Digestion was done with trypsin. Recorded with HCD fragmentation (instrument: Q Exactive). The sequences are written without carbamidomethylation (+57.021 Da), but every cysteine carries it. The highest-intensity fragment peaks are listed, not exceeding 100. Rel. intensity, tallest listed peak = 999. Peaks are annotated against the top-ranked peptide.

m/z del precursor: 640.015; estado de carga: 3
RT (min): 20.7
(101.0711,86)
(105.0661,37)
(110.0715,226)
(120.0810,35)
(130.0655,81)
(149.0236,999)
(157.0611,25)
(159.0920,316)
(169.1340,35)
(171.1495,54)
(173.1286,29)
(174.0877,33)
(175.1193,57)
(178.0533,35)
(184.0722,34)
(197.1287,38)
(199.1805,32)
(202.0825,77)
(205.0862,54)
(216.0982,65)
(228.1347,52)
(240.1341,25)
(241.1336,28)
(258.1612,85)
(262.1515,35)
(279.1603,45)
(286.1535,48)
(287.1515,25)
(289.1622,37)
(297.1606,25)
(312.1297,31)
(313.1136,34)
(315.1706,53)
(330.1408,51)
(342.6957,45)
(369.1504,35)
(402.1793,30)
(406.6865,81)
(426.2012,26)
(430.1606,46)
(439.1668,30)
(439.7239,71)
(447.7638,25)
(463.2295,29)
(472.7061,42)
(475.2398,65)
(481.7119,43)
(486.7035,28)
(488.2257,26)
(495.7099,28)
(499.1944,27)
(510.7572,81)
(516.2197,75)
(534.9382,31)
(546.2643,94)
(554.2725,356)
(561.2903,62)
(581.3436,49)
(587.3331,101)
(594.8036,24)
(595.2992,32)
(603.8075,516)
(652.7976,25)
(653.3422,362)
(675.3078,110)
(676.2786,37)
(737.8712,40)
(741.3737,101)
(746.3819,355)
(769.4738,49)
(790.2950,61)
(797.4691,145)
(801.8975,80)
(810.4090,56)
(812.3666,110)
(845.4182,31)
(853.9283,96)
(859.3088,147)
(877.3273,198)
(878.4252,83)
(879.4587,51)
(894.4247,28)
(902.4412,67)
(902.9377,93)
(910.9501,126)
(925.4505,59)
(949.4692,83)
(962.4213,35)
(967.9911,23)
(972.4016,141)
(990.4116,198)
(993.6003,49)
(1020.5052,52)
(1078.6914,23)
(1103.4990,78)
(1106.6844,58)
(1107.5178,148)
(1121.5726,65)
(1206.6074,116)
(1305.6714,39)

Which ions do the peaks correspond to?
Imm-H 110.0715
y_1 175.1193
y_2 289.1622
b_6^2 342.6957
y_7^2 406.6865
b_8^2 447.7638
y_8^2 463.2295
y_5 546.2643
y_10^2 561.2903
b_5 587.3331
y_6 675.3078
a_7 769.4738
b_7 797.4691
y_7 812.3666
y_8 925.4505
b_10 1106.6844
y_10 1121.5726

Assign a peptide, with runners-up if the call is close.
RPGYIPIPVLHEGAENR
Confidence: 99%

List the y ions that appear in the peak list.
y1, y2, y5, y6, y7, y8 and y10.

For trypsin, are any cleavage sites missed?
Count: 0.

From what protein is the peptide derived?
BAG family molecular chaperone regulator 3 (BAG3, O95817), residues 90 to 106.

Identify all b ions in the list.
b5, b6, b7, b8 and b10.